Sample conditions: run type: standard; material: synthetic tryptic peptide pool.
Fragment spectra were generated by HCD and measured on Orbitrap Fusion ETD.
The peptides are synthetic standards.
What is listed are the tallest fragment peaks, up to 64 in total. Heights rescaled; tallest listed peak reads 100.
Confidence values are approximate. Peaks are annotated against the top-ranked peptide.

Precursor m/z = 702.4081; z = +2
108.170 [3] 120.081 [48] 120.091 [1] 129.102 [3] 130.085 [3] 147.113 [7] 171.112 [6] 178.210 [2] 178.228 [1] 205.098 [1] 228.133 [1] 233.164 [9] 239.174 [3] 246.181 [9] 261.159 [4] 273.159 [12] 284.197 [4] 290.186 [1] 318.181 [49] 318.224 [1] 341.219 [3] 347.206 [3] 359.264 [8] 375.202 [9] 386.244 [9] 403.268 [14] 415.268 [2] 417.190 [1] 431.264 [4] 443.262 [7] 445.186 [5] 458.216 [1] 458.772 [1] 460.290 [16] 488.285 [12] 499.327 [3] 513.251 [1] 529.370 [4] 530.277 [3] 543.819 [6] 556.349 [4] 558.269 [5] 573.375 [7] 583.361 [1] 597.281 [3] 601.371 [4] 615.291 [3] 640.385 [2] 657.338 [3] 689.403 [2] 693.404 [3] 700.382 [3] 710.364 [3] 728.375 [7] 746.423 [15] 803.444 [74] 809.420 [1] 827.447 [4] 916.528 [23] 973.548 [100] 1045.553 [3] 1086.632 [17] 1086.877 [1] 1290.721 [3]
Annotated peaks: 147.11 (y1), 246.18 (y2), 359.26 (y3), 529.37 (y5), 689.40 (y6), 746.42 (y7), 803.44 (y8), 916.53 (y9), 458.77 (y9++), 973.55 (y10), 1086.63 (y11), 543.82 (y11++), 1290.72 (y13), 171.11 (b2), 318.18 (b3), 431.26 (b4), 488.29 (b5), 601.37 (b6), 1045.55 (b11), 129.10 (y1-H2O), 130.09 (y1-NH3), 583.36 (b6-H2O), 640.39 (b7-H2O), 290.19 (a3), 403.27 (a4), 460.29 (a5), 573.38 (a6), 693.40 (precursor-H2O++), 205.10 (int. GF), 228.13 (int. GLG), 233.16 (int. FL-CO), 261.16 (int. FL), 284.20 (int. LGL), 341.22 (int. LGLG), 375.20 (int. GFLG), 120.08 (imm(F))
Peptide: LGFLGLGGC(+57.02)GLIVK
Conf.: high
Not ruled out: none close
PTMs: carbamidomethylation on C9; Explained intensity: 83%; Backbone bonds with an ion: 12 of 13; Observed mass: 1402.802 Da; Order not shown by the fragments: G10-L11